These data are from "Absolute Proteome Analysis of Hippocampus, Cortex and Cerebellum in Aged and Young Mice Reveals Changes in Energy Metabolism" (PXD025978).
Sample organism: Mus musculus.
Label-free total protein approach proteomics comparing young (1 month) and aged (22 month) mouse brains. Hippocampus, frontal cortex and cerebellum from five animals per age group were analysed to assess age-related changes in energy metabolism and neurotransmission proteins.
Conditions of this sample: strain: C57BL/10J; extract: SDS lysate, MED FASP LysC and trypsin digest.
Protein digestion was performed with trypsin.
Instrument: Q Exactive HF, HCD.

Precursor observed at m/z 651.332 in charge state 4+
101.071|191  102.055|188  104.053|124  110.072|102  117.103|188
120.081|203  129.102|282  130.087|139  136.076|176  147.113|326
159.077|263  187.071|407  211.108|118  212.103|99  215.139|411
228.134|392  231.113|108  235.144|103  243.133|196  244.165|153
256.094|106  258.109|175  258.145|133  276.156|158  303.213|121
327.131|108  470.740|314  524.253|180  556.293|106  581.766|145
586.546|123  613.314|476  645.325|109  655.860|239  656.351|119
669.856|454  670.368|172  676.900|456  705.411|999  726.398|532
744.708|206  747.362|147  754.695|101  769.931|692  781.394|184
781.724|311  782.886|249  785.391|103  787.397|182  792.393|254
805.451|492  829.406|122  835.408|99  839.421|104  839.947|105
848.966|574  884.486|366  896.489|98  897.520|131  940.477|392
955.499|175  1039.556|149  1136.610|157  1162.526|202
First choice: LEQSEAQLGRGSFMLGLETHDRK (fairly confident, 90%)
Modifications: none; Monoisotopic mass: 2601.2969 Da; Backbone bonds with an ion: 7 of 22; Protein match: COP9 signalosome complex subunit 5 (Cops5, O35864); Measured neutral mass: 2601.299 Da; Order not shown by the fragments: L1-E2, S4-L15, G16-L17, T19-D21
Fragment assignments: 215.139 (a2) | 147.113 (y1) | 129.102 (y1-H2O) | 744.708 (y20+++) | 120.081 (F immonium) | 243.133 (b2) | 101.071 (Q immonium) | 102.055 (E immonium) | 787.397 (y21+++) | 955.499 (y8) | 130.087 (y1-NH3) | 104.053 (M immonium) | 303.213 (y2) | 656.351 (y5) | 785.391 (y6) | 110.072 (H immonium)